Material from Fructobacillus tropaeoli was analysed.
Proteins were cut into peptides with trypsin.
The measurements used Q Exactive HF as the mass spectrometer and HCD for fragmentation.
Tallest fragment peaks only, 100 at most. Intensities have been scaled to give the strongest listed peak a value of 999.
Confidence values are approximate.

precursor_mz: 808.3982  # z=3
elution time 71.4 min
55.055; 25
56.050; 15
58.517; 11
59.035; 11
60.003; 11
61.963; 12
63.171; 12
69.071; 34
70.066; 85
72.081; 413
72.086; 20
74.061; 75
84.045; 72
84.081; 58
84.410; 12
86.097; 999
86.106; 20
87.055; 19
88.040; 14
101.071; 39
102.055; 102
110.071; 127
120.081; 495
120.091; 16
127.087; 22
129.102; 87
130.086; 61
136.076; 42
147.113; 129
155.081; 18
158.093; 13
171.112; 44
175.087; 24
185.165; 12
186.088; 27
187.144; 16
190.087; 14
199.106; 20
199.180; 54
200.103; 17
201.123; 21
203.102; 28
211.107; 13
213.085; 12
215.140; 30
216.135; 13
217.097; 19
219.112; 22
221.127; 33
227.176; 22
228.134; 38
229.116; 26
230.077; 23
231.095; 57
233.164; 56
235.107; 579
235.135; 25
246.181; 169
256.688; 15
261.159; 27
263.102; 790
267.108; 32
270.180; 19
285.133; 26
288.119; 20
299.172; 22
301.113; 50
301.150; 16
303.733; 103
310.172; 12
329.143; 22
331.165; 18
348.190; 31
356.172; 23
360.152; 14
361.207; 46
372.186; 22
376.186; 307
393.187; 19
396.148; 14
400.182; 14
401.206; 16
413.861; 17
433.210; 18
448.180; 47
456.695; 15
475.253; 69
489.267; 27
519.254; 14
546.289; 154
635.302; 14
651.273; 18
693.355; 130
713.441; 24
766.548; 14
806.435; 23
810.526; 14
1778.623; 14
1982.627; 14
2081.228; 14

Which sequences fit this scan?
1) DFILGPTHEETFTELFANDVK (0.99)

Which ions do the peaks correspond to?
147.113 y1, 74.061 y1²⁺, 246.181 y2, 361.207 y3, 475.253 y4, 693.355 y6, 806.435 y7, 263.102 b2, 376.186 b3, 489.267 b4, 546.289 b5, 129.102 y1-H2O, 130.086 y1-NH3, 88.040 a1, 235.107 a2, 348.190 a3, 127.087 internal GP-CO, 155.081 internal GP, 158.093 internal AN-CO, 171.112 internal LG, 186.088 internal AN, 199.106 internal PT, 199.180 internal IL-CO, 203.102 internal ET-CO, 213.085 internal ET-H2O, 219.112 internal FA, 227.176 internal IL, 230.077 internal ND, 231.095 internal ET, 233.164 internal FI-CO, 261.159 internal FI, 267.108 internal HE, 301.113 internal AND, 329.143 internal NDV, 393.187 internal GPTH, 396.148 internal HEE, 400.182 internal ANDV, 448.180 internal FAND, 70.066 imm. P, 72.081 imm. V, 84.045 imm. E-H2O, 84.081 imm. K-NH3, 86.097 imm. L/I, 87.055 imm. N, 102.055 imm. E, 110.071 imm. H, 120.081 imm. F

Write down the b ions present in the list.
b2, b3, b4 and b5.

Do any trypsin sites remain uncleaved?
Missed sites: 0.